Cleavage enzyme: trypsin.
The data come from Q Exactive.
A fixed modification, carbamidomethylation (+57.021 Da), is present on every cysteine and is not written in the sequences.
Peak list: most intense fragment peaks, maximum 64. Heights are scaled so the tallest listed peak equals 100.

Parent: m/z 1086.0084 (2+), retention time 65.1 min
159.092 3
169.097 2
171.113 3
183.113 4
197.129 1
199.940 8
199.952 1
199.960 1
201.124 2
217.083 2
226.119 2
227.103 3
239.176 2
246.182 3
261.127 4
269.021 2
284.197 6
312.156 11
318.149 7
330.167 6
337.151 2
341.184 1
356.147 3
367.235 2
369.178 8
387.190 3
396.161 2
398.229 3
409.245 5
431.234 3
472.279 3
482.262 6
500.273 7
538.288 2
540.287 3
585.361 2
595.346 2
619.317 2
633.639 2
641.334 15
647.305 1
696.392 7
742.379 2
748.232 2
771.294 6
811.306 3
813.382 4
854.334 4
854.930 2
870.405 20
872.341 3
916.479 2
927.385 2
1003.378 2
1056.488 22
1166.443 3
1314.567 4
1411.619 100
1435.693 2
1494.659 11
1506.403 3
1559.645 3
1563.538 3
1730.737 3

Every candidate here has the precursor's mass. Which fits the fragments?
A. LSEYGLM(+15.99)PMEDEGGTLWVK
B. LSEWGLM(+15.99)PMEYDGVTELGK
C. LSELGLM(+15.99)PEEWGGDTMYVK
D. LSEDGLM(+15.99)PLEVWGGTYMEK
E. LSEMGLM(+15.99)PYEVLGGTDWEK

Candidate C, LSELGLM(+15.99)PEEWGGDTMYVK.

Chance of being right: 95%
Ions assigned:
246.182 → y2
409.245 → y3
540.287 → y4
641.334 → y5
813.382 → y7
870.405 → y8
1056.488 → y9
1314.567 → y11
1411.619 → y12
201.124 → b2
330.167 → b3
500.273 → b5
1494.659 → y13-CH4SO
183.113 → b2-H2O
312.156 → b3-H2O
482.262 → b5-H2O
595.346 → b6-H2O
696.392 → b7-CH4SO
742.379 → b7-H2O
472.279 → a5
171.113 → int(LG)
217.083 → int(SE)
227.103 → int(PE)
261.127 → int(LM(+15.99))
284.197 → int(LGL)
318.149 → int(GLM(+15.99))
356.147 → int(PEE)
387.190 → int(SELG)
396.161 → int(TMY)
431.234 → int(LGLM(+15.99))
159.092 → imm. W